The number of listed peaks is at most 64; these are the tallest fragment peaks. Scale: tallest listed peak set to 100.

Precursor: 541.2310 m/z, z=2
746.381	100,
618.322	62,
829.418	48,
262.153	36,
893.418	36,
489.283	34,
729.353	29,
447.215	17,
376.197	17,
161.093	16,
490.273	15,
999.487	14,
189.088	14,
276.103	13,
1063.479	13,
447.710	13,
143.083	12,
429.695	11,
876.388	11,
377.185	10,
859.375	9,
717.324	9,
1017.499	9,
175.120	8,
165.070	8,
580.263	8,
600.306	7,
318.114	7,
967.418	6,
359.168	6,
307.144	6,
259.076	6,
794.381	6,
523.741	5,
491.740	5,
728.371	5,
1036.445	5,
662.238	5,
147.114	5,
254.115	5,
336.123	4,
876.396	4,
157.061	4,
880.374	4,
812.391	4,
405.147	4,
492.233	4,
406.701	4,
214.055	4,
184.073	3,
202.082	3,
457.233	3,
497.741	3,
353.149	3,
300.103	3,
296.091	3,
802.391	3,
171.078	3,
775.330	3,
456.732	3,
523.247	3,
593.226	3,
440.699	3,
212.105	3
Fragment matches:
- y1 +K, 147.114
- y2 +C[+57.0215], 307.144
- y4 +C[+57.0215]I, 580.263
- y5 +H, 717.324
- y5(2+), 359.168
- y6 +Y, 880.374
- y6(2+), 440.699
- y7 +S, 967.418
- b2 +[+57.0215]-GS, 202.082
- b5 +YHC[+57.0215], 662.238
- b6 +I, 775.330
- b2-H2O, 184.073
Interpretation: [+57.0215]-GSYHC[+57.0215]IC[+57.0215]K
Confidence in the match: 0.35
Alternative assignments: none close
Precursor neutral mass: 1080.447 Da

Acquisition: The sample analysed here came from Homo sapiens. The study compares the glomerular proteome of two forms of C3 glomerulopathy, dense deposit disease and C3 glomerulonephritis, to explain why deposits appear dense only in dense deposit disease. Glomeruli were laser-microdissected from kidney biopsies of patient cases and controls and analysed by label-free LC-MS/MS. Sample conditions: material: laser-microdissected glomeruli (FFPE kidney biopsy); clinical group: dense deposit disease. The proteins underwent trypsin digestion.